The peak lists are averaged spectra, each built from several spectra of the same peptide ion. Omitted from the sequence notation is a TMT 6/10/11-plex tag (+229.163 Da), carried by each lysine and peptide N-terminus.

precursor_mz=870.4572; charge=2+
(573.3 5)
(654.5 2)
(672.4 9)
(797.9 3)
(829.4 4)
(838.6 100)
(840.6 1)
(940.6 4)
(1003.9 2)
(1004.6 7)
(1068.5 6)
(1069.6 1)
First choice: GNATVPAM(ox)EM(ox)TK
Conf.: probable, 90%
Also possible: none
Modified residues: oxidation on M8 and oxidation on M10
Molecular formula: C67[13C]8H128N16[15N]2O24S2
Explained intensity: 16%
Cleavages seen: 3 of 11
Residues the ladder does not order: G1-T4, P6-A7, M8-K12
Ions assigned: 573.3 b4, 672.4 b5, 840.6 b7, 1068.5 y7, 1069.6 y7+i

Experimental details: The biological source of the sample is Zea mays. Peptide fragmentation: CID. Expect fragment mass errors of up to 0.5 m/z.